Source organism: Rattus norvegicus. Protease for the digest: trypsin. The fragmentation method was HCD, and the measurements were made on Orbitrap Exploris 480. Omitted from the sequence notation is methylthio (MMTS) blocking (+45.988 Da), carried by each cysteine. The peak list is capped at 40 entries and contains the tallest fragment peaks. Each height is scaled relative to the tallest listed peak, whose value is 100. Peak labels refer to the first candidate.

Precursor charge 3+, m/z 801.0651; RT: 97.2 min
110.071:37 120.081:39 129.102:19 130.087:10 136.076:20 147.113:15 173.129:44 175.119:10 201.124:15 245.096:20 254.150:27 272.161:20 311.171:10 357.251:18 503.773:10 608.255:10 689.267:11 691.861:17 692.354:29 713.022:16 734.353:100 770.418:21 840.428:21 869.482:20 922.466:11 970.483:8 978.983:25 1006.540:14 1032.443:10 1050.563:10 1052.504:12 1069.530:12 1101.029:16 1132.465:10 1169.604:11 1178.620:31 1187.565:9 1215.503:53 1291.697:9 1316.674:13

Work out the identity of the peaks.
175.119: y1
770.418: y6
869.482: y7
1006.540: y8
503.773: y8^2
1169.604: y9
1316.674: y10
840.428: y13^2
978.983: y15^2
1052.504: y16^2
1101.029: y17^2
734.353: y17^3
201.124: b2
970.483: y15-NH3^2
173.129: a2
245.096: PM[Oxidation] internal
110.071: immonium H
120.081: immonium F
136.076: immonium Y

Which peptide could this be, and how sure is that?
SLPM[Oxidation]NYYTVFYHVQEQLPR
Estimated confidence: 99%